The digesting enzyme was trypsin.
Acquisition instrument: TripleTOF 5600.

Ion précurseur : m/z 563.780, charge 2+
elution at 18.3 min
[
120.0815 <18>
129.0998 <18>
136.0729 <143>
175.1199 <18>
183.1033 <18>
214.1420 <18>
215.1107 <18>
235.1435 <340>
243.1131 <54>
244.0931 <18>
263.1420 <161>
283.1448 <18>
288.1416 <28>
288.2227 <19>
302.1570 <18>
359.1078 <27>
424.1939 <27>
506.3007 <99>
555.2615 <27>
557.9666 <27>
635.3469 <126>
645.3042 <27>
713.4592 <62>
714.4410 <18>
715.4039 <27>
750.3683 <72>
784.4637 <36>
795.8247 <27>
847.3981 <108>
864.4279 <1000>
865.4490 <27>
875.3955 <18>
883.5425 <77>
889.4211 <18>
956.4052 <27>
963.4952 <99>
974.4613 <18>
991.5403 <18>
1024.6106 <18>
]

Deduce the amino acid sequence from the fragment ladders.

The 2+ precursor at m/z 563.780 corresponds to a neutral mass of 1125.545 Da.

The y series is read from the C-terminus and starts from water plus a proton (19.018):
y1 175.1199: +156.1021 = R
y? 506.3007: +331.1808 = an open gap
y? 635.3469: +129.0462 = E
y? 750.3683: +115.0214 = D
y? 864.4279: +114.0596 = N
y? 963.4952: +99.0673 = V
The whole peptide (MH+) lies 163.06 above the last y ion, matching Y

Putting the steps together: YVNDE{331.1808}R. This is not a full sequence.

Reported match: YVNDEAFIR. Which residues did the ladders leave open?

331.1808: AFI, 331.190 by calculation
Its calculated mass is 1125.545 Da, and the precursor gives 1125.545.

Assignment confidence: 99%
Annotated peaks:
imm(F) 120.0815
imm(Y) 136.0729
y1 175.1199
a2 235.1435
b2 263.1420
y7-NH3++ 424.1939
y4 506.3007
prec-NH3++ 555.2615
y5 635.3469
y6 750.3683
y7-NH3 847.3981
y7 864.4279
y8 963.4952